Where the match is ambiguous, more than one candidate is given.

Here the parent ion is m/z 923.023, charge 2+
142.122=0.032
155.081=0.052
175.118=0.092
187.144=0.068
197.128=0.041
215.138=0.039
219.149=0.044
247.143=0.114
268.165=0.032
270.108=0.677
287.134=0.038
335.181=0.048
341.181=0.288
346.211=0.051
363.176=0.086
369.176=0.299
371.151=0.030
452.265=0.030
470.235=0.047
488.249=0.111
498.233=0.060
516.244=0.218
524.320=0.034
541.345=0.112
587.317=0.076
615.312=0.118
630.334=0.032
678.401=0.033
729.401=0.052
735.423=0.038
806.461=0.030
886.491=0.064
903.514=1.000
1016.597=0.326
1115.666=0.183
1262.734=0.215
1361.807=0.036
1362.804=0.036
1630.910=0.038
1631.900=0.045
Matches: {"LTPGDVFVIPAGHPVAVR": "high, 99%"}
Monoisotopic mass: 1844.0309 Da
Matched intensity: 84%
Precursor neutral mass: 1844.031 Da
Stretches of unproven order: L1-T2, P3-D5, P14-V17
Annotation: internal-PG (155.08); y1 (175.12); a2 (187.14); b2-H2O (197.13); b2 (215.14); internal-VF-CO (219.15); internal-VF (247.14); internal-PVA (268.17); internal-PGD (270.11); internal-VFV (346.21); internal-PAGH (363.18); internal-PGDV (369.18); y9++ (452.27); internal-PGDVF (516.24); y5-NH3 (524.32); y5 (541.35); internal-PGDVFV (615.31); y6 (678.40); y7 (735.42); y8 (806.46); y9-NH3 (886.49); y9 (903.51); y10 (1016.60); y11 (1115.67); y12 (1262.73); y13 (1361.81); y13 13C (1362.80); y16 (1630.91); y16 13C (1631.90)

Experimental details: The protease here was trypsin. Fragmentation mode: HCD.